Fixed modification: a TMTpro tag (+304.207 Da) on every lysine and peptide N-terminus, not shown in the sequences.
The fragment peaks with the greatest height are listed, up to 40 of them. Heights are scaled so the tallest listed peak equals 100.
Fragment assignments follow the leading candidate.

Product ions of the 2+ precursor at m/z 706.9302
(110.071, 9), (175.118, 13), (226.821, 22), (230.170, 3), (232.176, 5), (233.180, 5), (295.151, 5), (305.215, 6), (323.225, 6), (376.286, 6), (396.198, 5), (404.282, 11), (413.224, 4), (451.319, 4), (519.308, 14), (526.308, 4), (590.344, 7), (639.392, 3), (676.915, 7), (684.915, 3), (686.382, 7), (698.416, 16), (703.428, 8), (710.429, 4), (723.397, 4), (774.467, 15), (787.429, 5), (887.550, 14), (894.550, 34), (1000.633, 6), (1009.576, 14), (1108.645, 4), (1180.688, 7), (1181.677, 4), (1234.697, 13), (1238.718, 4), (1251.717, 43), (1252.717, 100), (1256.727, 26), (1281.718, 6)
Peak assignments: immonium H (110.071), y1 (175.118), y2-NH3 (295.151), tag ion (305.215), a1 (376.286), y3-NH3 (396.198), b1 (404.282), y3 (413.224), b2 (519.308), y4 (526.308), b3 (590.344), y5 (639.392), prec-NH3^2 (698.416), b4 (703.428), y6 (710.429), b5 (774.467), b6 (887.550), y8 (894.550), b7 (1000.633), y9 (1009.576)
Best hit: VDALALITHR
Conf.: very high
Error: -0.9 ppm
Explained intensity: 42%
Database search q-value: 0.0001
Precursor neutral mass: 1411.846 Da
Stretches of unproven order: T8-H9

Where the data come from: Peptides were produced with trypsin as the protease. Which instrument? Orbitrap Fusion Lumos.